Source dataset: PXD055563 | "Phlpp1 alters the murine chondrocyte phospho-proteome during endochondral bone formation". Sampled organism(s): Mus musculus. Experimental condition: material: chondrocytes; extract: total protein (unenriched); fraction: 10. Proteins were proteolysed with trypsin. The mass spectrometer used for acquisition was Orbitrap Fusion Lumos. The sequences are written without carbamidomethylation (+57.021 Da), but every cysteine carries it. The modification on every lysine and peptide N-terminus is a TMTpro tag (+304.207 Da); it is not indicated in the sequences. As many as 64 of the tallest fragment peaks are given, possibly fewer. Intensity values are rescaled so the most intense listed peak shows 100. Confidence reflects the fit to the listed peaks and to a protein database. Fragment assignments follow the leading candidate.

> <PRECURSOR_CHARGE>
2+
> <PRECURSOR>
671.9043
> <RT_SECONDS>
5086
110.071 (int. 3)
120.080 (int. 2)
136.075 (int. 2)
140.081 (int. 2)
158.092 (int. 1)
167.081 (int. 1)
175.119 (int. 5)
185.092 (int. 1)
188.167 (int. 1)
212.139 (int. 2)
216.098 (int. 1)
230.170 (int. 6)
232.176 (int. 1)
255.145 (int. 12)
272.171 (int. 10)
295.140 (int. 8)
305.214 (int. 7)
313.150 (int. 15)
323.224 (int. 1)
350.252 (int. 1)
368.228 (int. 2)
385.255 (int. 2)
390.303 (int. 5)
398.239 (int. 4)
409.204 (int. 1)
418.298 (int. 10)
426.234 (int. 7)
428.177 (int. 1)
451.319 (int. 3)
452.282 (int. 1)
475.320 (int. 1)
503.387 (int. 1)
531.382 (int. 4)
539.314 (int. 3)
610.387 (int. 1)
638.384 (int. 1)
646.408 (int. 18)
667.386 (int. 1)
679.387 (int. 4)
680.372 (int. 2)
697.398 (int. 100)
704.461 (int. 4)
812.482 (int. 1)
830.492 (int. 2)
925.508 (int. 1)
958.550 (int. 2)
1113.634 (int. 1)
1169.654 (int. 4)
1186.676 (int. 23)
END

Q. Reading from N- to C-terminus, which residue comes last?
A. R, that is, arginine.

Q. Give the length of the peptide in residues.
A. 9 residues in total.

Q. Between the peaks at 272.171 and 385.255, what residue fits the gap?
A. A residue mass of 113.084, that of leucine or isoleucine (L/I), matches the observed gap of 113.084.

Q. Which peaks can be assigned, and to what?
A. 175.119 y1 +R, 272.171 y2 +P, 385.255 y3 +I, 697.398 y6 +PSQ, 925.508 y8 +LD, 418.298 b1 +L, 531.382 b2 +L, 646.408 b3 +D, 830.492 b5 +PS, 958.550 b6 +Q, 158.092 y1-NH3, 255.145 y2-NH3, 368.228 y3-NH3, 679.387 y6-H2O, 680.372 y6-NH3, 812.482 b5-H2O, 390.303 a1, 503.387 a2, 167.081 int(PS-H2O), 185.092 int(PS), 216.098 int(SQ), 295.140 int(PSQ-H2O), 313.150 int(PSQ), 426.234 int(PSQI), 428.177 int(DPSQ), 305.214 tag ion

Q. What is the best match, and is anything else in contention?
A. LLDPSQIPR (confidence 99%)

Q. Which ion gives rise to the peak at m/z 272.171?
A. The m/z 272.171 peak is y2, meaning the last 2 residues (PR), charge 1+.